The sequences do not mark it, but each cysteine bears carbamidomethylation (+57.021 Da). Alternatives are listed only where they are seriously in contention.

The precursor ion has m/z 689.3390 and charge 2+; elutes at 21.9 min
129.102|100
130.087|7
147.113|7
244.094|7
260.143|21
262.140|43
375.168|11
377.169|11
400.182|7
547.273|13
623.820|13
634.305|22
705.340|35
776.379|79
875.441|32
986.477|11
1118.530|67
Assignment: MKDQVAASGLDDK (prob. 0.99)
Precursor error: +2.1 ppm; Share of listed intensity explained: 99%; Species: Brucella abortus; Order taken from the database: G9-L10
Fragment ions:
mz,ion
129.102,y1-H2O
776.379,y8
1118.530,y11
262.140,y2
705.340,y7
875.441,y9
634.305,y6
260.143,b2
547.273,y5
623.820,y12++
377.169,y3
986.477,y10-NH3
375.168,b3
244.094,int. DQ
147.113,y1
130.087,y1-NH3

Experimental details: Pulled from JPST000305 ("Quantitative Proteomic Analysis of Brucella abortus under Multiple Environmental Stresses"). Material from Brucella abortus was analysed. Recorded for this sample: strain: 104-M; material: cells. Proteolytic enzyme: trypsin. Mass spectrometer: Q Exactive.